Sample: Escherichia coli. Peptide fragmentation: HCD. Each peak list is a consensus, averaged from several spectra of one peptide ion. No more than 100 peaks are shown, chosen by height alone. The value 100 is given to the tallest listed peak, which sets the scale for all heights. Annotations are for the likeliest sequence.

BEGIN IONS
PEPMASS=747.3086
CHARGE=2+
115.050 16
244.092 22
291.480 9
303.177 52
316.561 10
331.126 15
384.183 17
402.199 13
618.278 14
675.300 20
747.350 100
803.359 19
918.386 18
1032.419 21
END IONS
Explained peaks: 115.050 b2+ | 244.092 b3+ | 303.177 y2+ | 331.126 b4+ | 618.278 y5+ | 675.300 y6+ | 803.359 y7+ | 918.386 y8+ | 1032.419 y9+
Matches:
1. GGESV(diox)NDQGAEDQR 0.99
Mods: dioxidation on V5
Formula: C55H88N20O29
Calculated monoisotopic mass: 1492.6026 Da
Matched intensity: 57%
Bonds covered: 9 of 13
From protein: Chaperone protein ClpB (clpB, P63284)
Order not fixed by the main ion series: A10-D12, Q13-R14